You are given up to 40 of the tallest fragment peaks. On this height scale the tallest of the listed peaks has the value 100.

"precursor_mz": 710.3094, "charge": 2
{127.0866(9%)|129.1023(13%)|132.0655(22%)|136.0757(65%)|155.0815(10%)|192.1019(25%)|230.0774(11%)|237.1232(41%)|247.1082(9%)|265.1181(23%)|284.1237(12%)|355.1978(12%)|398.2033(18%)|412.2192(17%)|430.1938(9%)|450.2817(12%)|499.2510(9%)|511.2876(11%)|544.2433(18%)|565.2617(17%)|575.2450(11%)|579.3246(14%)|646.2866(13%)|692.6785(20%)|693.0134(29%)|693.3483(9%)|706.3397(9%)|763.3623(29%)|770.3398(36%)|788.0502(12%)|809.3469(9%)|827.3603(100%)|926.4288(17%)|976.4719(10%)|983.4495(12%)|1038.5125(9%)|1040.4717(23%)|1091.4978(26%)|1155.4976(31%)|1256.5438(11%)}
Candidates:
  YTDGGVGPEKSM[Oxidation]Y (prob. 99%)
Mods: oxidation on M12
Intensity explained: 69%
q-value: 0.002
Taxon: Homo sapiens
Neutral mass: 1418.604 Da
Residues whose order the peaks leave open: P8-E9, K10-S11, M12-Y13
Peak assignments:
544.2433 → y4+
770.3398 → y6+
827.3603 → y7+
926.4288 → y8+
983.4495 → y9+
1040.4717 → y10+
1155.4976 → y11+
1256.5438 → y12+
265.1181 → b2+
1091.4978 → b11+
706.3397 → y6-CH4SO+
763.3623 → y7-CH4SO+
809.3469 → y7-H2O+
976.4719 → y10-CH4SO+
247.1082 → b2-H2O+
575.2450 → b6-H2O+
237.1232 → a2+
127.0866 → GP-CO internal
155.0815 → GP internal
230.0774 → DGG internal
284.1237 → GPE internal
355.1978 → PEK internal
412.2192 → GPEK internal
136.0757 → imm(Y)

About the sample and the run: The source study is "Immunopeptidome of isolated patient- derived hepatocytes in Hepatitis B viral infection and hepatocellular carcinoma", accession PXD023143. Taxon: Homo sapiens. Sample details: extract: HLA-I bound peptides (immunoprecipitation). Enzyme field: none; sample not digested. Tandem mass spectra were obtained on Orbitrap Fusion Lumos by means of HCD fragmentation.